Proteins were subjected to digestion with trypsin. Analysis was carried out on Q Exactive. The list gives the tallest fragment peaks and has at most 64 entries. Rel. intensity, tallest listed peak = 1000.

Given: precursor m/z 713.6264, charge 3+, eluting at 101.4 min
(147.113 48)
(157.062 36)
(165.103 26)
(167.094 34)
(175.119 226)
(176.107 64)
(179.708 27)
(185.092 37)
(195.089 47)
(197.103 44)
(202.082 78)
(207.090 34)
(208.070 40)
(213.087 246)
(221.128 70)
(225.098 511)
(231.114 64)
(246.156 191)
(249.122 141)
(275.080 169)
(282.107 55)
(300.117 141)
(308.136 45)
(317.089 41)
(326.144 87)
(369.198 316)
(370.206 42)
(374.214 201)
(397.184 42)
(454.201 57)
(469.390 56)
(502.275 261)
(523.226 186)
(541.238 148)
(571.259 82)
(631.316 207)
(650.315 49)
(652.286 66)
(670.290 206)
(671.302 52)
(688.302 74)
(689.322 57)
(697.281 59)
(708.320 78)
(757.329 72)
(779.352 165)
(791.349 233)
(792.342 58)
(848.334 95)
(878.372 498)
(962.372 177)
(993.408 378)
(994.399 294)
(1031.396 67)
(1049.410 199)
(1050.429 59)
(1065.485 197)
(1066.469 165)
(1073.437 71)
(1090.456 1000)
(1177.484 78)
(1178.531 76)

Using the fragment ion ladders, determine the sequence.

Precursor at m/z 713.6264 and 3+, hence neutral mass 2137.857 Da.

y series, reading in from the C-terminus, initial value water plus a proton (19.018):
y1 175.119: +156.101 = R
y2 246.156: +71.037 = A
y3 374.214: +128.058 = Q
y4 502.275: +128.061 = Q
y5 631.316: +129.041 = E
y6 791.349: +160.033 = C(+57.02)
y7 878.372: +87.023 = S
y8 993.408: +115.036 = D
y9 1090.456: +97.048 = P
y10 1177.484: +87.028 = S
Interval from the last y ion to the full peptide (MH+): 961.38 = unidentified residues

b series, N-terminal residue first, counted from a proton (1.007):
b2 225.098: +224.091 = tentatively H + S, order unknown
b3 326.144: +101.046 = T
b4 397.184: +71.040 = A
b5 454.201: +57.017 = G
b6 541.238: +87.037 = S
b7 688.302: +147.064 = F
b8 848.334: +160.032 = C(+57.02)
b9 962.372: +114.038 = N
b10 1049.410: +87.038 = S

These steps get as far as <224.091>TAGSFC[Carbamidomethyl]NSPDSC[Carbamidomethyl]EQQAR, leaving the gaps open.

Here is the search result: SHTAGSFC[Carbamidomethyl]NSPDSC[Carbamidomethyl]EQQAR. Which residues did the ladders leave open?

- SH: calculated 224.091, observed 224.091
Its calculated mass is 2137.854 Da, and the precursor gives 2137.857.

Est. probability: 0.99
Peak annotations: 175.119 -> y1, 185.092 -> internal SP, 197.103 -> a2, 202.082 -> internal NS, 207.090 -> b2-H2O, 213.087 -> internal PD, 225.098 -> b2, 246.156 -> y2, 275.080 -> internal C[Carbamidomethyl]N, 282.107 -> internal SPD-H2O, 300.117 -> internal SPD, 308.136 -> b3-H2O, 326.144 -> b3, 374.214 -> y3, 397.184 -> b4, 454.201 -> b5, 502.275 -> y4, 523.226 -> b6-H2O, 541.238 -> b6, 631.316 -> y5, 670.290 -> b7-H2O, 688.302 -> b7, 791.349 -> y6, 848.334 -> b8, 878.372 -> y7, 962.372 -> b9, 993.408 -> y8, 1031.396 -> b10-H2O, 1049.410 -> b10, 1073.437 -> y9-NH3, 1090.456 -> y9, 1177.484 -> y10